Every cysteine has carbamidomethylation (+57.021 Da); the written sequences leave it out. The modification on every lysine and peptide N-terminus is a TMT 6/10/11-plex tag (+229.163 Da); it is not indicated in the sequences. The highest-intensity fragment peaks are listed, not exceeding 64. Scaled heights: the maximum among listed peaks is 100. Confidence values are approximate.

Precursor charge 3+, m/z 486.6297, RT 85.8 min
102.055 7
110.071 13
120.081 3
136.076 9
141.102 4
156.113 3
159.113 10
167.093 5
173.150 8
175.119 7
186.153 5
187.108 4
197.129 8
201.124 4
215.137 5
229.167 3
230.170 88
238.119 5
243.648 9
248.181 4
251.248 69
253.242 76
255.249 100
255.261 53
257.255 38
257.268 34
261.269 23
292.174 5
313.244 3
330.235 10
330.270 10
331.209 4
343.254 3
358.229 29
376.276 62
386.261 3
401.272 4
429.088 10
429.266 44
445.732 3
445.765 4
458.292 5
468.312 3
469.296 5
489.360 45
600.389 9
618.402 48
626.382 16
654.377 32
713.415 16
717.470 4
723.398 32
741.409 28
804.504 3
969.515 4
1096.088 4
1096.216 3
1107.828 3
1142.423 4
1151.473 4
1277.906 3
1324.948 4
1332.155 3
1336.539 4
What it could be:
* QAGPASVELK: very high
Modified residues: only the fixed ones
Calculated monoisotopic mass: 1456.8655 Da
Bonds covered: 7 of 9
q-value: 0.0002
Precursor neutral mass: 1456.867 Da
Fragment annotation:
m/z 230.170: tag ion
m/z 376.276: y1
m/z 618.402: y3
m/z 489.360: y2
m/z 429.266: b2
m/z 723.398: b6-H2O
m/z 654.377: b5
m/z 358.229: b1
m/z 741.409: b6
m/z 713.415: a6
m/z 626.382: a5
m/z 330.235: a1
m/z 600.389: y3-H2O
m/z 102.055: immonium E
m/z 458.292: a3
m/z 717.470: y4
m/z 401.272: a2
m/z 969.515: b8
m/z 804.504: y5

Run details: Origin (species): Cyprinodon variegatus. Liver proteins extracted in urea/thiourea/CHAPS by sonication, acetone precipitated, trypsin digested, TMT10-plex labelled, pooled, high-pH reversed-phase fractionated into 8 fractions; nanoLC (EASY-nLC) ESI-MS/MS on LTQ Orbitrap Elite. The sample: run type: fraction series; material: liver; sex: male; TMT mix: 5 ethinyl estradiol 100 ng/L pools and 5 solvent control (DMSO) pools; time: 7 days exposure. Protein cleavage by trypsin. The instrument was LTQ Orbitrap Elite.